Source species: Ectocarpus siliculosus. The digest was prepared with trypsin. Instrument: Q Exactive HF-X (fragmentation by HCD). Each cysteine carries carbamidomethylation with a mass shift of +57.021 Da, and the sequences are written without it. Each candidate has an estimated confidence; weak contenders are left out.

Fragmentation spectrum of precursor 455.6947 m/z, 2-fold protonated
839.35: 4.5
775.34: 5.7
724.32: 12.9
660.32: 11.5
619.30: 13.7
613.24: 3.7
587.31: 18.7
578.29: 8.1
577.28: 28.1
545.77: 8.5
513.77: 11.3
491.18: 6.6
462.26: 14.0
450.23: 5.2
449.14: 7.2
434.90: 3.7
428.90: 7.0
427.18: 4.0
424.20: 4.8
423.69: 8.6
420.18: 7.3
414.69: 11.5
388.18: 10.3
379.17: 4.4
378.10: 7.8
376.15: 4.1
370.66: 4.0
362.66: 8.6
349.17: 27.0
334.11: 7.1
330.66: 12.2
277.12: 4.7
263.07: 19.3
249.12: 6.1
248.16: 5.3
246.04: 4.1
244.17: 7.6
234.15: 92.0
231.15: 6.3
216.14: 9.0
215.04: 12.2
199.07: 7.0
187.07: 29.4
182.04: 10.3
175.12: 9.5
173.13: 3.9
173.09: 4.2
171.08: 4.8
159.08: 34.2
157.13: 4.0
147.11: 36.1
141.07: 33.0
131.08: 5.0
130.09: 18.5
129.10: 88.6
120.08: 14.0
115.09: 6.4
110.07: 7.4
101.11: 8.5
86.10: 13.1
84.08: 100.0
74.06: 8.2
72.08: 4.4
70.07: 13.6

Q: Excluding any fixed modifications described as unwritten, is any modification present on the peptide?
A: Yes, record oxidation on M3.

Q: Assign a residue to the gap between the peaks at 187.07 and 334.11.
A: The match is methionine (M) with oxidation: gap 147.04, residue mass 147.04.

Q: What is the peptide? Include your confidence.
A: ADM(+15.99)DIDSK [99%]

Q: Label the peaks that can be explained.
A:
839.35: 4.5 y7
775.34: 5.7 unassigned
724.32: 12.9 y6
660.32: 11.5 y6-CH4SO
619.30: 13.7 unassigned
613.24: 3.7 unassigned
587.31: 18.7 unassigned
578.29: 8.1 unassigned
577.28: 28.1 y5
545.77: 8.5 unassigned
513.77: 11.3 unassigned
491.18: 6.6 int DM(+15.99)DI
462.26: 14.0 y4
450.23: 5.2 unassigned
449.14: 7.2 b4
434.90: 3.7 unassigned
428.90: 7.0 unassigned
427.18: 4.0 unassigned
424.20: 4.8 unassigned
423.69: 8.6 prec-CH4SO++
420.18: 7.3 y7++
414.69: 11.5 unassigned
388.18: 10.3 y7-CH4SO++
379.17: 4.4 unassigned
378.10: 7.8 int DM(+15.99)D
376.15: 4.1 int M(+15.99)DI
370.66: 4.0 unassigned
362.66: 8.6 y6++
349.17: 27.0 y3
334.11: 7.1 b3
330.66: 12.2 y6-CH4SO++
277.12: 4.7 unassigned
263.07: 19.3 unassigned
249.12: 6.1 unassigned
248.16: 5.3 unassigned
246.04: 4.1 unassigned
244.17: 7.6 unassigned
234.15: 92.0 y2
231.15: 6.3 unassigned
216.14: 9.0 y2-H2O
215.04: 12.2 unassigned
199.07: 7.0 unassigned
187.07: 29.4 b2
182.04: 10.3 unassigned
175.12: 9.5 unassigned
173.13: 3.9 unassigned
173.09: 4.2 unassigned
171.08: 4.8 unassigned
159.08: 34.2 a2
157.13: 4.0 unassigned
147.11: 36.1 y1
141.07: 33.0 unassigned
131.08: 5.0 unassigned
130.09: 18.5 y1-NH3
129.10: 88.6 y1-H2O
120.08: 14.0 unassigned
115.09: 6.4 unassigned
110.07: 7.4 unassigned
101.11: 8.5 immonium K
86.10: 13.1 immonium L/I
84.08: 100.0 immonium K-NH3
74.06: 8.2 unassigned
72.08: 4.4 unassigned
70.07: 13.6 unassigned

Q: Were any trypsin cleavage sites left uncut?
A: There are none.

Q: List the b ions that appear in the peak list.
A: b2, b3 and b4.